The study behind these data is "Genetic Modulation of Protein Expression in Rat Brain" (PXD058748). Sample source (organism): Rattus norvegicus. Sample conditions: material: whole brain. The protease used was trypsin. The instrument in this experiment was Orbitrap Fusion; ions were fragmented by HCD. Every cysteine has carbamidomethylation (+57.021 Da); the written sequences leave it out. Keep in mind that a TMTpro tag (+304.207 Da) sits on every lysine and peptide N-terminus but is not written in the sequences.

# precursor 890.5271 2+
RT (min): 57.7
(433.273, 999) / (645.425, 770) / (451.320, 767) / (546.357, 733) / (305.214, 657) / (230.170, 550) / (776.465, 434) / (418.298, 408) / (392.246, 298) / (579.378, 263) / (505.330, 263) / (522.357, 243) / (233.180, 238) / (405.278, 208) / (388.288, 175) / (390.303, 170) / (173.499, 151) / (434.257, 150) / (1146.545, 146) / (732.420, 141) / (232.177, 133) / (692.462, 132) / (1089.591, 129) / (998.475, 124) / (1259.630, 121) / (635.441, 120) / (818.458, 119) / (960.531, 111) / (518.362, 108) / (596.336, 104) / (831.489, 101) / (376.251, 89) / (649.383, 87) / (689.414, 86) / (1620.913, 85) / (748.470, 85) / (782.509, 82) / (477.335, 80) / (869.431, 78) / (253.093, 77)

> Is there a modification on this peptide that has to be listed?
No.

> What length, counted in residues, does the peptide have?
10 residues in total.

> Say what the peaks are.
451.320: y_1 +K
579.378: y_2 +Q
692.462: y_3 +L
418.298: b_1 +L
546.357: b_2 +Q
732.420: b_4 +GE
831.489: b_5 +V
960.531: b_6 +E
390.303: a_1
518.362: a_2
305.214: cleaved tag

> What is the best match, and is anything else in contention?
LQGEVEQLQK (prob. 99%)
Likely co-fragmented peptide: QYGSEEFLAK [z=2] - y_2 522.357, b_2 596.336, y_3 635.441, y_4 782.509, b_5 869.431, b_6 998.475